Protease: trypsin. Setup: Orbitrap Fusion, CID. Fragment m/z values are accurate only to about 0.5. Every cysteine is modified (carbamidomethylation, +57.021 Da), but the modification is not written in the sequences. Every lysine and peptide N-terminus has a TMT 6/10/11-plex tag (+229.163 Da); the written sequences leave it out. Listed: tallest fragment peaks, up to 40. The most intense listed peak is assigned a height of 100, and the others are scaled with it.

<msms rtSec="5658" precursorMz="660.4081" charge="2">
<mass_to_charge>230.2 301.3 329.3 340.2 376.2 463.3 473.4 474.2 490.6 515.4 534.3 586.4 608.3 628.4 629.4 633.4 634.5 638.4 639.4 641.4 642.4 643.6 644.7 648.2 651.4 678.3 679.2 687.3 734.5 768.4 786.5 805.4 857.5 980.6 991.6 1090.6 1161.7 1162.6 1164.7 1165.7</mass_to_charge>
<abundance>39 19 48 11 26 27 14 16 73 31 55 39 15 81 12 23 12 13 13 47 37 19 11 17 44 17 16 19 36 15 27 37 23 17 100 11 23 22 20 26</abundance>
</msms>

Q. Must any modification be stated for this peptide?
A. None.

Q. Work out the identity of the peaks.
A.
  376.2 y_1 +K
  463.3 y_2 +S
  534.3 y_3 +A
  633.4 y_4 +V
  734.5 y_5 +T
  805.4 y_6 +A
  991.6 y_7 +W
  329.3 b_1 +V
  515.4 b_2 +W
  586.4 b_3 +A
  687.3 b_4 +T
  786.5 b_5 +V
  857.5 b_6 +A
  768.4 b_5-H2O
  301.3 a_1
  651.4 prec-H2O^2
  634.5 y_4 13C

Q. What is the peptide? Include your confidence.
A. VWATVASK
Certainty: confident

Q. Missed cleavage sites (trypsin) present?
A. Count: 0.